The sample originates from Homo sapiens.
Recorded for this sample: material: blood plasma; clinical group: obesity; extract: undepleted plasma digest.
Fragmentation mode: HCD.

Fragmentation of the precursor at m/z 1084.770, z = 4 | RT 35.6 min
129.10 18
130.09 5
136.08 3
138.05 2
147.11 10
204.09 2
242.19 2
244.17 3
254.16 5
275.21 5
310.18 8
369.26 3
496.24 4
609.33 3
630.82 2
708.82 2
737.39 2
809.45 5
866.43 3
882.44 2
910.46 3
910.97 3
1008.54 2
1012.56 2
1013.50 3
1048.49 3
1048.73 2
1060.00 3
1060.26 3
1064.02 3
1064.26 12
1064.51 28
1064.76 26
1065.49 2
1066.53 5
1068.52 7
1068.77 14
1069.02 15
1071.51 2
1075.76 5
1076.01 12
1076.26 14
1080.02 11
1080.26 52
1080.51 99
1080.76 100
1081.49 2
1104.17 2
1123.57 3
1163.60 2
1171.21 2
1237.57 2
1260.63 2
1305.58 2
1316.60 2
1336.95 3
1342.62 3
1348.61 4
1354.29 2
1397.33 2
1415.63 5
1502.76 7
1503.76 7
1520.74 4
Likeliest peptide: EC(cam)YAKVFDEFKPLVEEPQN(deam)LIKQNC(cam)ELFEQLGEYK
Confidence in the match: very weak, 25%
Runners-up: EC(cam)YAKVFDEFKPLVEEPQNLIKQN(deam)C(cam)ELFEQLGEYK (very weak, 25%); EC(cam)YAKVFDEFKPLVEEPQNLIKQ(deam)NC(cam)ELFEQLGEYK (very weak, 25%); EC(cam)YAKVFDEFKPLVEEPQ(deam)NLIKQNC(cam)ELFEQLGEYK (very weak, 5%); another sequence or form (very weak, 20%)
Same sequence; the site is what is uncertain.
Precursor neutral mass: 4335.051 Da
Peaks accounted for (top candidate):
129.10 18 y1-H2O
130.09 5 y1-NH3
136.08 3 imm. Y
138.05 2 unknown
147.11 10 y1
204.09 2 unknown
242.19 2 unknown
244.17 3 unknown
254.16 5 unknown
275.21 5 unknown
310.18 8 y2
369.26 3 unknown
496.24 4 y4
609.33 3 y5
630.82 2 unknown
708.82 2 unknown
737.39 2 y6
809.45 5 unknown
866.43 3 y7
882.44 2 unknown
910.46 3 unknown
910.97 3 unknown
1008.54 2 unknown
1012.56 2 unknown
1013.50 3 y8
1048.49 3 unknown
1048.73 2 unknown
1060.00 3 unknown
1060.26 3 unknown
1064.02 3 y17 2+
1064.26 12 unknown
1064.51 28 unknown
1064.76 26 unknown
1065.49 2 unknown
1066.53 5 unknown
1068.52 7 unknown
1068.77 14 unknown
1069.02 15 unknown
1071.51 2 unknown
1075.76 5 unknown
1076.01 12 unknown
1076.26 14 unknown
1080.02 11 unknown
1080.26 52 unknown
1080.51 99 precursor-NH3 4+
1080.76 100 precursor-NH3 4+ 13C
1081.49 2 unknown
1104.17 2 unknown
1123.57 3 unknown
1163.60 2 unknown
1171.21 2 unknown
1237.57 2 unknown
1260.63 2 unknown
1305.58 2 unknown
1316.60 2 unknown
1336.95 3 unknown
1342.62 3 unknown
1348.61 4 unknown
1354.29 2 unknown
1397.33 2 b34 3+
1415.63 5 unknown
1502.76 7 unknown
1503.76 7 unknown
1520.74 4 unknown